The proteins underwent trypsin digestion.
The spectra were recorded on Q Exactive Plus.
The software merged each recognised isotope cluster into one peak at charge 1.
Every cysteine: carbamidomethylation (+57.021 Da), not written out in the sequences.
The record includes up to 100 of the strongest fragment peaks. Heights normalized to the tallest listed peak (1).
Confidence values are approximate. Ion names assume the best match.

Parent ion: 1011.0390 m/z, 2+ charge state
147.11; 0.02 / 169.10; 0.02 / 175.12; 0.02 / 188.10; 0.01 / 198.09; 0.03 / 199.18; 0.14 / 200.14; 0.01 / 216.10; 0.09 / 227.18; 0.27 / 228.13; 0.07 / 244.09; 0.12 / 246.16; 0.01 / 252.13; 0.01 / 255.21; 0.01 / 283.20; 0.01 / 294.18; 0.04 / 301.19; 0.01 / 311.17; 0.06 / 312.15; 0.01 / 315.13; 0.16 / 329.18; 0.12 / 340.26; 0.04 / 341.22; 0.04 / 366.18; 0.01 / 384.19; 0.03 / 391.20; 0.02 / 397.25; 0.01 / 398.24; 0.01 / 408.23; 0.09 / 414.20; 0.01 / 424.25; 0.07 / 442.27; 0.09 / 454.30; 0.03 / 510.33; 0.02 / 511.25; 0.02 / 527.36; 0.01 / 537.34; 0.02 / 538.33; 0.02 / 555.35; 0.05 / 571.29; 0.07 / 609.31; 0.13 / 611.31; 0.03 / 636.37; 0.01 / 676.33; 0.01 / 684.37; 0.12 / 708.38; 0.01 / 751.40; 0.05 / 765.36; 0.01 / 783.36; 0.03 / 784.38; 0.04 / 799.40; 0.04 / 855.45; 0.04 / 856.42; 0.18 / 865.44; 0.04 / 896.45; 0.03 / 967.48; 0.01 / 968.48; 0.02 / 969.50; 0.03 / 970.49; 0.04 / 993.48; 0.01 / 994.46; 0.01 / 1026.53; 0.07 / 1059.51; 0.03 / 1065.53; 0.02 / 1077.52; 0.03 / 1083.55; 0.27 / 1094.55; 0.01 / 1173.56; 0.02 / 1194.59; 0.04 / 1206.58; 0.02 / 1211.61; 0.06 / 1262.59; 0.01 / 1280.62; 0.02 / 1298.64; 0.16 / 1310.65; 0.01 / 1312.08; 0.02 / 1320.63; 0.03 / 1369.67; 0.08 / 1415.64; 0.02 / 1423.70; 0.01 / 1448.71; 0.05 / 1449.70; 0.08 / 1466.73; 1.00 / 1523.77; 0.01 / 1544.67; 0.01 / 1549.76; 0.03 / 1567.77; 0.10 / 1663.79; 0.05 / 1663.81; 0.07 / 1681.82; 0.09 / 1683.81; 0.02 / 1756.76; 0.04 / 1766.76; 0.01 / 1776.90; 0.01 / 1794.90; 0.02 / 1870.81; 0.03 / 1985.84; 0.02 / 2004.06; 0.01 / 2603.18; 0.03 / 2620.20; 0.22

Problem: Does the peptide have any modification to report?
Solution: Nope.

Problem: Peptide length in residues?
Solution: Residues: 19.

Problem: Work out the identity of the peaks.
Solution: y1 = 147.11 | y2 = 294.18 | y3 = 408.23 | y4 = 571.29 | y5 = 684.37 | y6 = 799.40 | y7 = 856.42 | y8 = 969.50 | y9 = 1026.53 | y10 = 1083.55 | y11 = 1211.61 | y12 = 1298.64 | y13 = 1369.67 | y14 = 1466.73 | y15 = 1567.77 | y16 = 1681.82 | y17 = 1794.90 | b2 = 227.18 | b3 = 340.26 | b4 = 454.30 | b5 = 555.35 | y3-NH3 = 391.20 | y11-NH3 = 1194.59 | y12-H2O = 1280.62 | y13-H2O^2 = 676.33 | y14-H2O = 1448.71 | y14-NH3 = 1449.70 | y15-H2O = 1549.76 | y16-H2O = 1663.81 | y17-H2O = 1776.90 | b5-H2O = 537.34 | a2 = 199.18 | a5 = 527.36 | internal PA = 169.10 | internal NT-CO = 188.10 | internal NT-H2O = 198.09 | internal IN-CO = 200.14 | internal NT = 216.10 | internal IN = 228.13 | internal INT-H2O = 311.17 | internal INT = 329.18 | internal LIN = 341.22 | internal NTPA = 384.19 | internal LINT = 442.27

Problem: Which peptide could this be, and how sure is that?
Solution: {"ILINTPASQGGIGDLYNFK": "99%"}

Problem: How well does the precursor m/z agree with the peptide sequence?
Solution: m/z calculated: 1011.0387. Resulting error: +0.3 ppm.

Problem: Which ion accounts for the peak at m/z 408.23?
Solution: The identity of the m/z 408.23 peak is y3: the last 3 residues (NFK), charge 1+.

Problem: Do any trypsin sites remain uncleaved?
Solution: No site was missed.

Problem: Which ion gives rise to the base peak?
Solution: The peak at m/z 1466.73 is the ion y14, which here means the last 14 residues (PASQGGIGDLYNFK), charge 1+.